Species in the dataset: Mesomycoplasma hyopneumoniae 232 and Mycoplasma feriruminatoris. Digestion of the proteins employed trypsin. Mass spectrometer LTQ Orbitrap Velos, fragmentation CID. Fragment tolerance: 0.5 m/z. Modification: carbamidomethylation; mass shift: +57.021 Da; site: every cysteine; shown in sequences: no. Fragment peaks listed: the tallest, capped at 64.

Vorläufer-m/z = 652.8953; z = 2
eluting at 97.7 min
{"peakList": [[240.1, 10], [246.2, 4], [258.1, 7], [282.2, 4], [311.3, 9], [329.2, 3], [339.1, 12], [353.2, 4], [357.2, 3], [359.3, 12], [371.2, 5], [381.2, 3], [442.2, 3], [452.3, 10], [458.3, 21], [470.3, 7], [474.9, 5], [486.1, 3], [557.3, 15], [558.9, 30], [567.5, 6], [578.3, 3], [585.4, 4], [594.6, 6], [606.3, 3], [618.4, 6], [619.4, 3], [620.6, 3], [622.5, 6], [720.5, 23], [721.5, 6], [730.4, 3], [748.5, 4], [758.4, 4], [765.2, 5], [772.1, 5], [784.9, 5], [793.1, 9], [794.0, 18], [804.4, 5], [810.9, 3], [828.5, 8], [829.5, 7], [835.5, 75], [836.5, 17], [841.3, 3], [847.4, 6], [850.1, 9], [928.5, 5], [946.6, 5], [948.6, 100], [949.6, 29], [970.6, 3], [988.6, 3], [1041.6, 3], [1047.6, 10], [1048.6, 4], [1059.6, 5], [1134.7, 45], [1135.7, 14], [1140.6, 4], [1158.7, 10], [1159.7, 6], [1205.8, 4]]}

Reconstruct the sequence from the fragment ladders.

Precursor: m/z 652.8953; charge: 2+; neutral mass: 1303.776 Da.

The y ions, taken from the C-terminus, build up from water plus a proton (19.018):
y2 246.2: +227.2 = perhaps A + R, or K/Q + V, or L/I + N (order unknown)
y3 359.3: +113.1 = L/I
y4 458.3: +99.0 = V
y5 557.3: +99.0 = V
y6 720.5: +163.2 = Y
y7 835.5: +115.0 = D
y8 948.6: +113.1 = L/I
y9 1047.6: +99.0 = V
y10 1134.7: +87.1 = S
y11 1205.8: +71.1 = A
From the last y ion to the whole peptide (MH+): 99.0 = V

Reading from the N-terminal end, the b series starts at a proton (1.007):
b(n) 258.1: +257.1 = perhaps A + W, or C(+57.02) + P, or E + K/Q, or R + T (order unknown)
b(n) 357.2: +99.1 = V
b(n) 470.3: +113.1 = L/I
b(n) 585.4: +115.1 = D
b(n) 748.5: +163.1 = Y
b(n) 847.4: +98.9 = V
b(n) 946.6: +99.2 = V
b(n) 1059.6: +113.0 = L/I
b(n) 1158.7: +99.1 = V
From the last b ion to the whole peptide (MH+, less water): 128.1 = K/Q

The matching sequence is VASVLDYVVLVK, which has a calculated mass of 1303.775 Da. Caveat: nothing in these steps tells L from I or K from Q.

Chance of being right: 99%
Labelled peaks:
y8+ 948.6
y7+ 835.5
y10+ 1134.7
y10-H2O++ 558.9
y8+ M+1 949.6
y6+ 720.5
y4+ 458.3
y7+ M+1 836.5
y5+ 557.3
y10+ M+1 1135.7
y3+ 359.3
b4-H2O+ 339.1
b11+ 1158.7
y9+ 1047.6
b3-H2O+ 240.1
b5-H2O+ 452.3
b5+ 470.3
b3+ 258.1
b11+ M+1 1159.7
b8+ 847.4
y6+ M+1 721.5
b10+ 1059.6
b9-H2O+ 928.5
y8++ 474.9
b9+ 946.6
y11+ 1205.8
b6+ 585.4
b11-H2O+ 1140.6
b7+ 748.5
y9+ M+1 1048.6
y2+ 246.2
b4+ 357.2
a5+ 442.2
a4+ 329.2
b7-H2O+ 730.4
b10-H2O+ 1041.6